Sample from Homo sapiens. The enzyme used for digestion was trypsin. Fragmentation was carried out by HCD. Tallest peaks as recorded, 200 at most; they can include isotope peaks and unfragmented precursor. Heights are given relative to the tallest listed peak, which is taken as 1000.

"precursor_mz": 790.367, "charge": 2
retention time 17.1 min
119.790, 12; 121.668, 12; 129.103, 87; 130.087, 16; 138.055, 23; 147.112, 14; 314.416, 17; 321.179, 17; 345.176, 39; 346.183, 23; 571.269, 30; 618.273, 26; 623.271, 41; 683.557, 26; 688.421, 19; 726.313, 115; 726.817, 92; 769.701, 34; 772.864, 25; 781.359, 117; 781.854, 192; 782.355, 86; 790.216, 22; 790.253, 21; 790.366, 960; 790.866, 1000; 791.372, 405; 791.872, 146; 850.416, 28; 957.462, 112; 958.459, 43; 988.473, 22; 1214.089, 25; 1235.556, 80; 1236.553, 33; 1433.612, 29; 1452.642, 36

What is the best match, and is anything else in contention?
KTDYDTREYSSSK [0.99]

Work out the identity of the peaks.
* 147.112 = y1
* 321.179 = y3
* 571.269 = y5
* 957.462 = y8
* 1235.556 = y10
* 618.273 = y10++
* 726.313 = y12++
* 345.176 = b3
* 623.271 = b5
* 1433.612 = b12
* 129.103 = y1-H2O
* 130.087 = y1-NH3
* 781.359 = prec-H2O++
* 781.854 = prec-NH3++
* 790.366 = prec++
* 726.817 = y12++ iso1
* 782.355 = prec-NH3++ iso1
* 790.866 = prec++ iso1
* 791.372 = prec++ iso2
* 791.872 = prec++ iso3
* 958.459 = y8 iso1
* 1236.553 = y10 iso1